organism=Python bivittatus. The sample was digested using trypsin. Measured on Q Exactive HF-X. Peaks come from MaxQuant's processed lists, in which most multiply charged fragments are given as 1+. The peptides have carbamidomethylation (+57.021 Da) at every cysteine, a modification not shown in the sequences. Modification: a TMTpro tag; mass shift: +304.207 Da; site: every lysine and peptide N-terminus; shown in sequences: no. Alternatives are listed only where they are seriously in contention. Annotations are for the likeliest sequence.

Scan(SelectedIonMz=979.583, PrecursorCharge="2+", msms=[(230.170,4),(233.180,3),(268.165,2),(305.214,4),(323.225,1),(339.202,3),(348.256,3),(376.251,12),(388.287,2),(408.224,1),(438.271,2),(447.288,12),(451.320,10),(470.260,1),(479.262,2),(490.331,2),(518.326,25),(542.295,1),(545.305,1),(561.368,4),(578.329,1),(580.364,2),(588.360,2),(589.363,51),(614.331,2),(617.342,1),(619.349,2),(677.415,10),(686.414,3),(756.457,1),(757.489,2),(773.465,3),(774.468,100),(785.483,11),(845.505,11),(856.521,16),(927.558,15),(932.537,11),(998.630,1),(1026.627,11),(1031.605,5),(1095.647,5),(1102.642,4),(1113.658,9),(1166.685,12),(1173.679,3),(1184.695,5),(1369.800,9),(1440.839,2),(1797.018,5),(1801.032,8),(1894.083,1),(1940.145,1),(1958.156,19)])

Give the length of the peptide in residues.
Number of residues: 15.

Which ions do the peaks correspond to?
| m/z | ion |
|---|---|
| 451.320 | y1 +K |
| 580.364 | y2 +E |
| 677.415 | y3 +P |
| 774.468 | y4 +P |
| 845.505 | y5 +A |
| 932.537 | y6 +S |
| 1031.605 | y7 +V |
| 1102.642 | y8 +A |
| 1173.679 | y9 +A |
| 1369.800 | y11 +PV |
| 1440.839 | y12 +A |
| 376.251 | b1 +A |
| 447.288 | b2 +A |
| 518.326 | b3 +A |
| 589.363 | b4 +A |
| 686.414 | b5 +P |
| 785.483 | b6 +V |
| 856.521 | b7 +A |
| 927.558 | b8 +A |
| 1026.627 | b9 +V |
| 1113.658 | b10 +S |
| 1184.695 | b11 +A |
| 756.457 | y4-18 |
| 1095.647 | b10-18 |
| 1166.685 | b11-18 |
| 348.256 | a1 |
| 490.331 | a3 |
| 561.368 | a4 |
| 757.489 | a6 |
| 998.630 | a9 |
| 1958.156 | p |
| 268.165 | internal-APV |
| 339.202 | internal-AAPV |
| 438.271 | internal-PVAAV |
| 305.214 | cleaved tag |

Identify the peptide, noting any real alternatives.
AAAAPVAAVSAPPEK (99%)

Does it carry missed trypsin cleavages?
It has none.

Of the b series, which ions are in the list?
b1, b2, b3, b4, b5, b6, b7, b8, b9, b10 and b11.

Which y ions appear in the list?
y1, y2, y3, y4, y5, y6, y7, y8, y9, y11 and y12.

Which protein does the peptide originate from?
CAP-Gly domain-containing linker protein 1 isoform X1 (CLIP1, A0A9F5INY3), residues 25 to 39.